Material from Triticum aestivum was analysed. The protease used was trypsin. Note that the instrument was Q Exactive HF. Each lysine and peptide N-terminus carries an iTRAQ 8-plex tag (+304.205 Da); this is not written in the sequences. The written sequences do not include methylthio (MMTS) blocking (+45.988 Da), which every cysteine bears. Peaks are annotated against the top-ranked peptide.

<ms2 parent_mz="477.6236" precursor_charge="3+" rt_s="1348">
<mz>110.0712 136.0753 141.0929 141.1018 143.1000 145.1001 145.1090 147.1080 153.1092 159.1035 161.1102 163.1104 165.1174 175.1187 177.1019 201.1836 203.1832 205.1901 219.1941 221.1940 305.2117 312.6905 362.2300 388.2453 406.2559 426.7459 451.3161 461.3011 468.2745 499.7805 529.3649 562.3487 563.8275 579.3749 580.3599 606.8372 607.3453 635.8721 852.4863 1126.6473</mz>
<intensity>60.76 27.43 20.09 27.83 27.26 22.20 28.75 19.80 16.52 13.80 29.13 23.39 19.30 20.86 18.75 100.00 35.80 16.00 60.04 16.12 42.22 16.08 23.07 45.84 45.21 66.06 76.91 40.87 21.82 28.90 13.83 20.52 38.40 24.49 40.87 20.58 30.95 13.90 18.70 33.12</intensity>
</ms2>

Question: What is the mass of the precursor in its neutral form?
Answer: 1429.849 Da, obtained as 3 × (m/z − 1.00728).

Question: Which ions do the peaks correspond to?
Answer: {"Y immonium": 136.0753, "intact tag": 305.2117, "b2^2": 312.6905, "b4^2": 426.7459, "y1": 451.3161, "b1": 468.2745, "y3-NH3": 562.3487, "y3": 579.3749, "b2-NH3": 607.3453, "b4": 852.4863}

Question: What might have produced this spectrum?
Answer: YRLDGAK, 95%

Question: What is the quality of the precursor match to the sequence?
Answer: m/z calculated: 477.6240. Resulting error: -0.9 ppm.